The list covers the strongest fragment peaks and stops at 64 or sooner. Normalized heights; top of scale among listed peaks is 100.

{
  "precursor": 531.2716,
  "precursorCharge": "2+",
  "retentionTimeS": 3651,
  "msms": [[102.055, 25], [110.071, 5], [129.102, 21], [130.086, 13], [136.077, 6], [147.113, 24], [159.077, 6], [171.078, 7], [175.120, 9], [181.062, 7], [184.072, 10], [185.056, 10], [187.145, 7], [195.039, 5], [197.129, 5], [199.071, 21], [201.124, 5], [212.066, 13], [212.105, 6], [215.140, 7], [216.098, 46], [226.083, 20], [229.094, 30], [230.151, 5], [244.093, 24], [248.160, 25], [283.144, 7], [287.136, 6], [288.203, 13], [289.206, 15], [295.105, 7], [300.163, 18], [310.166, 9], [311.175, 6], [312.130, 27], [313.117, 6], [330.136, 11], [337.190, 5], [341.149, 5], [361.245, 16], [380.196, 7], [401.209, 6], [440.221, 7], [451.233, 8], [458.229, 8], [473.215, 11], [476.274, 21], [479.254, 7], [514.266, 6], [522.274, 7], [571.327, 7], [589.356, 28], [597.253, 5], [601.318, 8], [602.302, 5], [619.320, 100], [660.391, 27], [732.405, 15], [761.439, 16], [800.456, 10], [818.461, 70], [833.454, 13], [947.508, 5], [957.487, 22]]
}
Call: NNTIPANW(kyn)K
Match confidence: 0.90
Other contenders: none
Calculated mass: 1060.5302 Da | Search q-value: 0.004 | From protein: Mitochondrial inner membrane m-AAA protease component YTA12 (YTA12, P40341) | Position in protein: 86-94 | Organism: Saccharomyces cerevisiae | Observed mass: 1060.529 Da
Assigned peaks: y1-18 = 129.102 | y1-17 = 130.086 | y1 = 147.113 | b2-17 = 212.066 | b2 = 229.094 | y5(2+) = 310.166 | b3-18 = 312.130 | b3-17 = 313.117 | b3 = 330.136 | y2 = 337.190 | y3 = 451.233 | int. PANW(kyn) = 473.215 | y4 = 522.274 | y5-17 = 602.302 | y5 = 619.320 | y6 = 732.405 | y7 = 833.454 | y8 = 947.508

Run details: Sample source (organism): Saccharomyces cerevisiae. Sample conditions: material: mitochondria. Digestion of the proteins employed trypsin. MS/MS acquired on Orbitrap Exploris 480.